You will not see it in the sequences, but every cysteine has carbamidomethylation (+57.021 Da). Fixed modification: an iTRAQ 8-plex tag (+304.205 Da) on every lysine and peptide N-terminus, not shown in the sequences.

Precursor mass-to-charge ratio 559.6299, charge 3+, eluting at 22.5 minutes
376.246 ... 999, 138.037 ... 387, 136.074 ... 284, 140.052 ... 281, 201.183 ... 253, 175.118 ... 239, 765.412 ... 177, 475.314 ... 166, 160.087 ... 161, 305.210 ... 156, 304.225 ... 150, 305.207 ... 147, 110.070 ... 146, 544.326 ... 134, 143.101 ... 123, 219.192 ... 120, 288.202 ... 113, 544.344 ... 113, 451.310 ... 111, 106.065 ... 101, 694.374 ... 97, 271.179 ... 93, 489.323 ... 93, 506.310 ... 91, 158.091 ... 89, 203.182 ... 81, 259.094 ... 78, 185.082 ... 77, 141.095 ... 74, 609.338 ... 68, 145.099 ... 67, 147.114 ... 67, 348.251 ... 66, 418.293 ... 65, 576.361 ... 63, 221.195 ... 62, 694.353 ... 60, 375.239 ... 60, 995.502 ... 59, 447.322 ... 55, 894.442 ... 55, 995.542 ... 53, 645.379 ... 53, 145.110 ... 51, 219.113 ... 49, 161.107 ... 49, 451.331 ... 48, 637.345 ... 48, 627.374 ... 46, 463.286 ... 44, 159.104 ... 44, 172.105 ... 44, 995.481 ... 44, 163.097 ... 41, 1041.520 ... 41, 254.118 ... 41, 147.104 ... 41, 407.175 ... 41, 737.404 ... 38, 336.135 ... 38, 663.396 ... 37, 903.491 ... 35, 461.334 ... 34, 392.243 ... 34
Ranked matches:
1. ALSSYNQSFSLR (confidence 90%)
PTMs: only the fixed ones | Theoretical neutral mass: 1675.8836 Da | Explained intensity: 35% | Cleavages seen: 8 of 11
Assignments: 136.074 [Imm-Y] | 158.091 [y1-NH3] | 175.118 [y1] | 271.179 [y2-NH3] | 288.202 [y2] | 305.210 [tag ion] | 348.251 [a1] | 375.239 [y3] | 376.246 [b1] | 461.334 [a2] | 576.361 [b3] | 609.338 [y5] | 645.379 [b4-H2O] | 663.396 [b4] | 737.404 [y6]

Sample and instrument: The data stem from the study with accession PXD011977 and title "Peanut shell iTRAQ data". Sample from Arachis hypogaea. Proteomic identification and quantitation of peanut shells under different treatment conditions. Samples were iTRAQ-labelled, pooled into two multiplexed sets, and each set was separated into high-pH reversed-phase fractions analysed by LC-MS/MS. Sample conditions: run type: fraction series; material: shell; extract: high-pH reversed-phase peptide fraction; itraq channels: mixed treatment conditions. Protease used: trypsin. The mass spectrometer was TripleTOF 5600.